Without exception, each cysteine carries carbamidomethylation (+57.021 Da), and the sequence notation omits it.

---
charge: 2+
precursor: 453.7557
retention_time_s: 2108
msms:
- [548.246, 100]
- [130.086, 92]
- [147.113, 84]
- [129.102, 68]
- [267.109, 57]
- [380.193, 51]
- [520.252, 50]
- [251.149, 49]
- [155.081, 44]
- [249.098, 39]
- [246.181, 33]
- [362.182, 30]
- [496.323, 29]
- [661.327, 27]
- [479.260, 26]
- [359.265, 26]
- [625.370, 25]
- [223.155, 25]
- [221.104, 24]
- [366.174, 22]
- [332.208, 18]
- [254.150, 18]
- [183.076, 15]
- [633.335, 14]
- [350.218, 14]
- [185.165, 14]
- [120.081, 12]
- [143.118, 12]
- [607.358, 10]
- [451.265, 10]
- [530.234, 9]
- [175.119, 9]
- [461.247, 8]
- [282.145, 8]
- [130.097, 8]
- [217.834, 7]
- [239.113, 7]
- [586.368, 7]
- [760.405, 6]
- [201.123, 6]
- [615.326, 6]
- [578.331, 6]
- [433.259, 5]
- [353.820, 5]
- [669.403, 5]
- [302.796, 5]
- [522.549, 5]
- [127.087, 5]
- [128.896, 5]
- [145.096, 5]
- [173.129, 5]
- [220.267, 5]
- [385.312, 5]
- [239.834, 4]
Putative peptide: [Gln->pyro-Glu]-QAVEHLVK
Posterior probability: 99%
Calculated mass: 905.4971 Da
Share of listed intensity explained: 81%
Cleavages seen: 6 of 7
Protein's organism: Proteus mirabilis
Residues whose order the peaks leave open: Q1-A2
Ions assigned:
y1+	147.11
y2+	246.18
y3+	359.27
y4+	496.32
y5+	625.37
b2+	183.08
b3+	282.15
b5+	548.25
b6+	661.33
b7+	760.41
y1-H2O+	129.10
y1-NH3+	130.09
y5-H2O+	607.36
b5-H2O+	530.23
a2+	155.08
a3+	254.15
a5+	520.25
a6+	633.34
internal HL-CO	223.16
internal EH-CO	239.11
internal EH-H2O	249.10
internal HL	251.15
internal EH	267.11
internal HLV	350.22
internal EHL-H2O	362.18
internal EHL	380.19
internal VEHL	479.26

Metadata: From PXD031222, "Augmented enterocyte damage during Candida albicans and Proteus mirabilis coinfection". Species in the dataset: Candida albicans and Proteus mirabilis HI4320. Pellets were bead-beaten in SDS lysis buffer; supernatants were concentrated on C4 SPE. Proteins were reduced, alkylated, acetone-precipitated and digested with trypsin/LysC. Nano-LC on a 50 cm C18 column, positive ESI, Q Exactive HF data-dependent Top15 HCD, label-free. The sample: strain: HI4320; medium: KBM cell culture medium; treatment: none (unconditioned medium); time: 5 h. The digestion used trypsin. Measurements were performed with Q Exactive HF as the instrument.